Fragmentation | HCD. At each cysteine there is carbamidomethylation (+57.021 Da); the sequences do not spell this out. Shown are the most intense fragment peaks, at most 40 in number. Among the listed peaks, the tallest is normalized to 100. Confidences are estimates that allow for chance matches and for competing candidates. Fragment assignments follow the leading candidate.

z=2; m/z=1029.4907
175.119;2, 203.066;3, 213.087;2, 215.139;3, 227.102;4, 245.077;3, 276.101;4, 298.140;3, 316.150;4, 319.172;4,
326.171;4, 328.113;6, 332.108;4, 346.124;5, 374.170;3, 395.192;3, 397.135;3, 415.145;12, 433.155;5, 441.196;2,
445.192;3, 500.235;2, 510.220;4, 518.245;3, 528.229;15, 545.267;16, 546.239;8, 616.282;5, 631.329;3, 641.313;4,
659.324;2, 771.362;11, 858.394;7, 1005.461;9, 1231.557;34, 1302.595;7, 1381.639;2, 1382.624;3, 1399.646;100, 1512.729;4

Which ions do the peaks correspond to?
175.12 is y1, 203.07 is internal SD, 215.14 is internal TL, 227.10 is internal PE, 245.08 is internal DE, 298.14 is b3-H2O, 316.15 is b3, 319.17 is y3, 328.11 is internal DET-H2O, 332.11 is internal SDE, 346.12 is internal DET, 374.17 is internal PEF, 395.19 is internal PAPE, 433.16 is internal SDET, 445.19 is b4, 518.25 is a5, 528.23 is b5-H2O, 545.27 is y5, 546.24 is b5, 616.28 is y11^2+, 631.33 is a6, 641.31 is b6-H2O, 659.32 is b6, 771.36 is y7, 858.39 is y8, 1005.46 is y9, 1231.56 is y11, 1302.60 is y12, 1381.64 is y13-H2O, 1382.62 is y13-NH3, 1399.65 is y13, 1512.73 is y14

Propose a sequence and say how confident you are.
* LSDETLPAPEFSPEPESGR (high)

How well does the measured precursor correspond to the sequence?
Theoretical m/z 1029.4867; mass error +3.8 ppm.

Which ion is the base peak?
The peak at m/z 1399.646 is the ion y13, which here means the last 13 residues (PAPEFSPEPESGR), charge 1+.